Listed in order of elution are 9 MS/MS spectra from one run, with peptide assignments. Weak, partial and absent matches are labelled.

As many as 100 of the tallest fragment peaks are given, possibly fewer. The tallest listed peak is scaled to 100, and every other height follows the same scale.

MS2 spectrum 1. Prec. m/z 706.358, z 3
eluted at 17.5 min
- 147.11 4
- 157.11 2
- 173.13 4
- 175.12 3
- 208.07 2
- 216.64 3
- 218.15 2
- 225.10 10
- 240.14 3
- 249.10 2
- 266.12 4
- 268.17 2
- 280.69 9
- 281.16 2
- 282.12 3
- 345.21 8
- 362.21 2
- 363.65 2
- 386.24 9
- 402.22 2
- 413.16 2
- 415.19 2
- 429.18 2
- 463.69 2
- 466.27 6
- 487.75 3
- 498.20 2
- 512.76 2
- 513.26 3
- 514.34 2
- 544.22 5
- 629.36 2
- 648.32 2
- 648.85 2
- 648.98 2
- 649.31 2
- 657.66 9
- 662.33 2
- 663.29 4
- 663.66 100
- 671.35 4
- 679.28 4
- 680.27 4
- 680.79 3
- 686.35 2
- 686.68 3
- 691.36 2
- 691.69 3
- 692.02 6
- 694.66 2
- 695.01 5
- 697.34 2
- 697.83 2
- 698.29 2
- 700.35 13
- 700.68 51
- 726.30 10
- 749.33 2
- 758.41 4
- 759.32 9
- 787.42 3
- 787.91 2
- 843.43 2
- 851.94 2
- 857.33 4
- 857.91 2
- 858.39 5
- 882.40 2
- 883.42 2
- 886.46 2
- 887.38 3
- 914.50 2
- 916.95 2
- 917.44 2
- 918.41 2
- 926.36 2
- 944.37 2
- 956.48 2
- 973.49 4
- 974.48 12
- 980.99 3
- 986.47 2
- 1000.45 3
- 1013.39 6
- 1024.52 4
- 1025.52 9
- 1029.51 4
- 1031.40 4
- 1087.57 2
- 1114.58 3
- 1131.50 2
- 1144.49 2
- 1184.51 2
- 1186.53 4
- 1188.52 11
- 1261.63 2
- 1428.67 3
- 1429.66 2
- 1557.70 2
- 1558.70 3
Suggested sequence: FVQQIELDGSNNAVGLEQR (0.60)
Assignments:
157.11: y1-H2O
175.12: y1
415.19: y3-NH3
700.35: precursor-H2O^3
700.68: precursor-NH3^3
886.46: y8
956.48: b8-NH3
973.49: b8
1087.57: y10

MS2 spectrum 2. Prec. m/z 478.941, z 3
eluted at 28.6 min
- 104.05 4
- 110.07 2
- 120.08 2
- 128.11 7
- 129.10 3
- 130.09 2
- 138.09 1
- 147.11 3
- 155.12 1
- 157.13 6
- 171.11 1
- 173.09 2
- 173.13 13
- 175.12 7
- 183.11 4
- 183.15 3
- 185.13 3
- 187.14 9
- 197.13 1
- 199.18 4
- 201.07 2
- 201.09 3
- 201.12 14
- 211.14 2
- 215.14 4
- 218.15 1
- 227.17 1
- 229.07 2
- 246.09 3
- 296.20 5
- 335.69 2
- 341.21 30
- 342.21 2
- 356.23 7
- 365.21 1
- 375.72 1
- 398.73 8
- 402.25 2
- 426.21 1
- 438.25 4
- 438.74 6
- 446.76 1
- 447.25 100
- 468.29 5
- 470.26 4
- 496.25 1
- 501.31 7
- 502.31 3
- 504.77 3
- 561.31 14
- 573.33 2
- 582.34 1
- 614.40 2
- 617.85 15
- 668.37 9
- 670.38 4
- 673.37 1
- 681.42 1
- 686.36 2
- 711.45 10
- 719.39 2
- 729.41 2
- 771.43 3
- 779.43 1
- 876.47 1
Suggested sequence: no reliable match

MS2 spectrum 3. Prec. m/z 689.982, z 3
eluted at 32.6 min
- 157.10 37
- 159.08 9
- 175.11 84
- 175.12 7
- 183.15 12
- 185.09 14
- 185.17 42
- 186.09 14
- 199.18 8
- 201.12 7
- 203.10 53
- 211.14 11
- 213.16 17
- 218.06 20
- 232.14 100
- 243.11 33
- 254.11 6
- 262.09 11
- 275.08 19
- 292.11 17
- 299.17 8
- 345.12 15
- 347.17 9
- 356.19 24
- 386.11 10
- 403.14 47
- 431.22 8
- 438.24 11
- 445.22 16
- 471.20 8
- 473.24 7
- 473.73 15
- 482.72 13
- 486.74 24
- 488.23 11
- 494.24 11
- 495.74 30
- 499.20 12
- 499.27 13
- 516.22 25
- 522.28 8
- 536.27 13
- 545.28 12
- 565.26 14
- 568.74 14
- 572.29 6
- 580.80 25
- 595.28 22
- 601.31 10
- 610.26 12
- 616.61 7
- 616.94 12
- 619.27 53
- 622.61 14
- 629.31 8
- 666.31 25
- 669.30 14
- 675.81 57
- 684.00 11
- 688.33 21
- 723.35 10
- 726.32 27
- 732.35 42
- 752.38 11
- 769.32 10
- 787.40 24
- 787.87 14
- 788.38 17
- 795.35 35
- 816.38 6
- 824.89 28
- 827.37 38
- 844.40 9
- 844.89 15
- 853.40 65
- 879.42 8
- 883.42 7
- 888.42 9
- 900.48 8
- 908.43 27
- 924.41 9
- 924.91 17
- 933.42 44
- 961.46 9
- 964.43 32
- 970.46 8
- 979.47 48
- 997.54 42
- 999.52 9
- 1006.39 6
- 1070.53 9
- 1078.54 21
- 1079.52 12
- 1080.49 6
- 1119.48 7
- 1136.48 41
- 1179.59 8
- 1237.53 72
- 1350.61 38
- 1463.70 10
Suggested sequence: no reliable match
Part of the spectrum fits: KFQYGQHTVAIETGMMAR (3+), giving y1 175.12, y5 565.26, y6 666.31, b6 752.38, y7 795.35, y8 908.43, y9 979.47, y10 1078.54, y11 1179.59

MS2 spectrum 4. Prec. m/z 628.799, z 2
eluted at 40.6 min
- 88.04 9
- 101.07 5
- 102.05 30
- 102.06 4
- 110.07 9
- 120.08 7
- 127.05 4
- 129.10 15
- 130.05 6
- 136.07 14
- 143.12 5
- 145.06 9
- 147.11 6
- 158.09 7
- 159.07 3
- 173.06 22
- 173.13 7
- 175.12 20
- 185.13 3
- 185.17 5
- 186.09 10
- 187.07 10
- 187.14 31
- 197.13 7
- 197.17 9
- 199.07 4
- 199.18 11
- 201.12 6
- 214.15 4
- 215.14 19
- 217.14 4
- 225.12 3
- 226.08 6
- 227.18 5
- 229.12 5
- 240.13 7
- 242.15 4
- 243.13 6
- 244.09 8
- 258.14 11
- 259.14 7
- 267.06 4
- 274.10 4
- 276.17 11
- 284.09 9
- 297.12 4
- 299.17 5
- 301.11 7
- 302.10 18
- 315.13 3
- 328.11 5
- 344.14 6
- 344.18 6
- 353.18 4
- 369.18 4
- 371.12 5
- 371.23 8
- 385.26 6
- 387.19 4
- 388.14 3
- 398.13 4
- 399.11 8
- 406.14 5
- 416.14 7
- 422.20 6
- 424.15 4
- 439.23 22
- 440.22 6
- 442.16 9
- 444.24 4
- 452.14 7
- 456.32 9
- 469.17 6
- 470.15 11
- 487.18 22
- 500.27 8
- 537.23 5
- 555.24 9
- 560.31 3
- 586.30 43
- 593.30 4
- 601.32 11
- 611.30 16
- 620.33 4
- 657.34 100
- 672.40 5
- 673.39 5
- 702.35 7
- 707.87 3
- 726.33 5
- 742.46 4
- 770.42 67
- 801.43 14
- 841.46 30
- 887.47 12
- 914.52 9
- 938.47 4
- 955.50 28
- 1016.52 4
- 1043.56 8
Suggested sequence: not identified
Part of the spectrum fits: TLELESEPLVK (2+), giving y1 147.11, b2 215.14, b3 344.18, y4 456.32, b5 586.30, y6 672.40, y7 801.43, y8 914.52, y9 1043.56

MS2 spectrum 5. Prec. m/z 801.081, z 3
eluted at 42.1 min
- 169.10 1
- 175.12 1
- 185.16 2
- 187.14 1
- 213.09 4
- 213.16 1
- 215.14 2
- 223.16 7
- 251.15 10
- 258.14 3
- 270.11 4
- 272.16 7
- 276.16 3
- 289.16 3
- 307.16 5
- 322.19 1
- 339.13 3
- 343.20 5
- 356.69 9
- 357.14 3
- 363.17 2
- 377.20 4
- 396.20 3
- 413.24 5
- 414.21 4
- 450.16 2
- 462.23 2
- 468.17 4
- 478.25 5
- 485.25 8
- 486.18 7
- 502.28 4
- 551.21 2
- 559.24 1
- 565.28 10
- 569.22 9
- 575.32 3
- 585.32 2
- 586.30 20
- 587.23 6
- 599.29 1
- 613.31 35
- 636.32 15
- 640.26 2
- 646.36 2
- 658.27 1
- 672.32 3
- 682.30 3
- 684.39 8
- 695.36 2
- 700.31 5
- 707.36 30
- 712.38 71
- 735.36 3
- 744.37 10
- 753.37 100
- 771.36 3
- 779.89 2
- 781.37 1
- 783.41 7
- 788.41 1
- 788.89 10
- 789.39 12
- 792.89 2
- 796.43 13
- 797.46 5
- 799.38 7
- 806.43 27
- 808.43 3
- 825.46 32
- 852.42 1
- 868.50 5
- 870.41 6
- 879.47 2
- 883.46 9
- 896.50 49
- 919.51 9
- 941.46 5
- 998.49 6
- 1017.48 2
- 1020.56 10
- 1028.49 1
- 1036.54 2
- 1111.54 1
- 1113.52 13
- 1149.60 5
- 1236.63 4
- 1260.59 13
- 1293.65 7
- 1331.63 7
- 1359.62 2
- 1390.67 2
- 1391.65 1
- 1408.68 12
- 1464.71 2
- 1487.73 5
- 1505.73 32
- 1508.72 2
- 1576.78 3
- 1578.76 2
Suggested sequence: no confident match
Part of the spectrum fits: TGIAFDDSPIPAENR (2+), giving y1 175.12, b3 272.16, y2 289.16, b4 343.20, y5 586.30, y7 796.43, y8 883.46, y9 998.49, b10 1017.48, y10 1113.52, y11 1260.59, y12 1331.63

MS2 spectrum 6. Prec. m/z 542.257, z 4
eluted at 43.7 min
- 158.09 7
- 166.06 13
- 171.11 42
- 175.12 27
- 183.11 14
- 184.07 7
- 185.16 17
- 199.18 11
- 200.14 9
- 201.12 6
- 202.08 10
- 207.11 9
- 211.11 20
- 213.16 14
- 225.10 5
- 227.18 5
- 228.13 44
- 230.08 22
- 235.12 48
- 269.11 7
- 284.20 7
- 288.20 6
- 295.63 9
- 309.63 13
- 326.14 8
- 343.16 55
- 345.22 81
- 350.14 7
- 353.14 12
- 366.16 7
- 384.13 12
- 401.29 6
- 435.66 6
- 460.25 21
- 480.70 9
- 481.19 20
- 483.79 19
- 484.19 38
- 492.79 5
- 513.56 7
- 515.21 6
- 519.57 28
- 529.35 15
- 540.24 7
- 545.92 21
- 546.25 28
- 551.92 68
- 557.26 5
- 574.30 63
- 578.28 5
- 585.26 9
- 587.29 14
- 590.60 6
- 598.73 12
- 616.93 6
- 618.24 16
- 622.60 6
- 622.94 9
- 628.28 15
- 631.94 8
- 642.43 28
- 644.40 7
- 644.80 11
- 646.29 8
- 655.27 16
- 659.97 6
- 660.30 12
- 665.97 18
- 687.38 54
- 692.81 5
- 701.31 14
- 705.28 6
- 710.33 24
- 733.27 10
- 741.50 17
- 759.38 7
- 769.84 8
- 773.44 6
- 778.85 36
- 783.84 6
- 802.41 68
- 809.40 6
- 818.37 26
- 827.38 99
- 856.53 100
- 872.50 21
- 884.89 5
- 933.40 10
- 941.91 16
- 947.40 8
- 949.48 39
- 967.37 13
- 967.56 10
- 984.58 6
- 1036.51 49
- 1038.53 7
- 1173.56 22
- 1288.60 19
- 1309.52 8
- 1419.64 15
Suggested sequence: unassigned
Part of the spectrum fits: VQDVIQIIR (2+), giving y1 175.12, b2 228.13, y2 288.20, b3 343.16, y3 401.29, y4 529.35, y5 642.43, y6 741.50, y7 856.53, y8 984.58

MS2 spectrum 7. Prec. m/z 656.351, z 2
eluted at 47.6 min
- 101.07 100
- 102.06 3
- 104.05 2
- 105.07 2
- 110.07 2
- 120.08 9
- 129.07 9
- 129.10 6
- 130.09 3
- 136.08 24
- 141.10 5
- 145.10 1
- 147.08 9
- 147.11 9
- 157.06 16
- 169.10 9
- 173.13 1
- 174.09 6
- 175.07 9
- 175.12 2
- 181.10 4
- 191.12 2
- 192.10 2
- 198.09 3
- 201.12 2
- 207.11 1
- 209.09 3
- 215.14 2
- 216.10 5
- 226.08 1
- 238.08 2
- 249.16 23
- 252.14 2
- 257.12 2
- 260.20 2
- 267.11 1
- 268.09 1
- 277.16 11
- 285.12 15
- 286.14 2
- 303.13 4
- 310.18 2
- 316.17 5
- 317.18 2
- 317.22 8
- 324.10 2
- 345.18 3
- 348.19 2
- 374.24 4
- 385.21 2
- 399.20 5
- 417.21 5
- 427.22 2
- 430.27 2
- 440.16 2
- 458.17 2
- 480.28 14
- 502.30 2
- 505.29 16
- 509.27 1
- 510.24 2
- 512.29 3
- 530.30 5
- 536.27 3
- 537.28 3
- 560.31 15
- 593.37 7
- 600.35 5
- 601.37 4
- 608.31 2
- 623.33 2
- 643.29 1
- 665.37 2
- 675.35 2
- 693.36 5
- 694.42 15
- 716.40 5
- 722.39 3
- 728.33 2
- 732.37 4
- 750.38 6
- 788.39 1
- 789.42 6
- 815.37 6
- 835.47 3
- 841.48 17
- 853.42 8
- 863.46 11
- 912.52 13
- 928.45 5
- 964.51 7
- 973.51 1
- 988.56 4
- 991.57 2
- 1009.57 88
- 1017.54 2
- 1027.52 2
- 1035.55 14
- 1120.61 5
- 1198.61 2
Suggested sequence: SSQPAFTLYGIK (0.99)
Cleavages seen: 10 of 11
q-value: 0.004
Order not fixed by the main ion series: none
Assignments:
101.07: imm(Q)
120.08: imm(F)
129.10: y1-H2O
130.09: y1-NH3
136.08: imm(Y)
141.10: internal PA-CO
147.08: a2
147.11: y1
157.06: b2-H2O
169.10: internal PA
175.07: b2
198.09: internal SQ-H2O
215.14: internal TL
216.10: internal SQ
260.20: y2
285.12: b3-H2O
303.13: b3
316.17: internal PAF
317.22: y3
417.21: internal PAFT
480.28: y4
505.29: y9^2
530.30: internal PAFTL
560.31: y10-H2O^2
593.37: y5
693.36: internal PAFTLY
694.42: y6
841.48: y7
912.52: y8
991.57: y9-H2O
1009.57: y9
1120.61: y10-NH3
Likely also present: LYATFDNIGGLK (2+), giving b2 277.16, b3 348.19, y4 374.24, y6 601.37, y7 716.40, y8 863.46, y9 964.51, y10 1035.55, y11 1198.61

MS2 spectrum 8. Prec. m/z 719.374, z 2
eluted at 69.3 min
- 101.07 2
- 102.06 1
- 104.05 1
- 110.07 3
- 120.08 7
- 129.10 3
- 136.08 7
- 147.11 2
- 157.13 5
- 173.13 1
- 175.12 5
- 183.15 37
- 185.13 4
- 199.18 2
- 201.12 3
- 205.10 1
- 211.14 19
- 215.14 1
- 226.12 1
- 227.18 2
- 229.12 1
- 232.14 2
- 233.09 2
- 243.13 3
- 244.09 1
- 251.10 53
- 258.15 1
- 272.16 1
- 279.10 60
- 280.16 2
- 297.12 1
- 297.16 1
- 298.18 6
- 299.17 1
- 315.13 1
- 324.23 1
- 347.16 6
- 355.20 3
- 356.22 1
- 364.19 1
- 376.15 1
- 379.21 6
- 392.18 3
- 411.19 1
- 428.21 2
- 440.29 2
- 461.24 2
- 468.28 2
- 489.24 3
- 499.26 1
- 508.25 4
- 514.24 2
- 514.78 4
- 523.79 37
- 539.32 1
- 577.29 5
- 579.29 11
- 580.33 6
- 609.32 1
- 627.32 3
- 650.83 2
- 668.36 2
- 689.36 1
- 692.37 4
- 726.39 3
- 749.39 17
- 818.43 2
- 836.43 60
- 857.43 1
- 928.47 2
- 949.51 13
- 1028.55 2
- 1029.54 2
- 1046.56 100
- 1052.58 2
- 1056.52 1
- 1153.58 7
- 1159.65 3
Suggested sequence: no peptide assigned

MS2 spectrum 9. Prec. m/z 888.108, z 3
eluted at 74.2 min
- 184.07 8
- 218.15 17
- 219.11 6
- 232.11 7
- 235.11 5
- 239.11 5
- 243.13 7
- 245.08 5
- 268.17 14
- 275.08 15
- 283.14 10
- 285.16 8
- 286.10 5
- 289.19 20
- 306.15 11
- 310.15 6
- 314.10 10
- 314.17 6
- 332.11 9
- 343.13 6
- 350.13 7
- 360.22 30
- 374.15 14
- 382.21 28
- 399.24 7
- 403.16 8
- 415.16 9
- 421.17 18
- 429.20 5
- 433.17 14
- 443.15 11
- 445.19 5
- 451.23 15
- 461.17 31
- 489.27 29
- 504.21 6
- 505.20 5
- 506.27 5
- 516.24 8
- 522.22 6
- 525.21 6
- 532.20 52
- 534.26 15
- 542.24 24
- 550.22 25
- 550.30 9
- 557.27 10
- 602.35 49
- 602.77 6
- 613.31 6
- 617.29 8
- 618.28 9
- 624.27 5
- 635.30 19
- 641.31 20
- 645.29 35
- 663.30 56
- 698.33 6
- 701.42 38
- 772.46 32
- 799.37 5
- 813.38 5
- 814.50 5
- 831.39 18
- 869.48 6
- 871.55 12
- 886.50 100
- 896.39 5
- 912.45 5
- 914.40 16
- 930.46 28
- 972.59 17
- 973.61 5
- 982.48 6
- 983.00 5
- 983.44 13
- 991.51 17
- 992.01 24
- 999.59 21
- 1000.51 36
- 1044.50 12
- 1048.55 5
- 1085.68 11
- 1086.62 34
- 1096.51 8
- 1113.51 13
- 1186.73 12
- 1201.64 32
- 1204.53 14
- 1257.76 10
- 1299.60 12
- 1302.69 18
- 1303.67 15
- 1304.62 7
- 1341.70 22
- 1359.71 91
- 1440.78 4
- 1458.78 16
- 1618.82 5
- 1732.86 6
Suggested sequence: none found
Part of the spectrum fits: ENSFALPAVNC[Carbamidomethyl]VGTDSINAVLEAAAK (3+), giving y2 218.15, y3 289.19, y4 360.22, y5 489.27, y6 602.35, y7 701.42, y8 772.46, y9 886.50, y10 999.59, y11 1086.62, y12 1201.64, y13 1302.69, y14 1359.71, y15 1458.78, y16 1618.82, y17 1732.86

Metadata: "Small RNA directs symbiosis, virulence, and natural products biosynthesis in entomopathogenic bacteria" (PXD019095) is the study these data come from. Origin (species): Photorhabdus laumondii. Proteolytic enzyme: trypsin. The spectra were recorded on Q Exactive.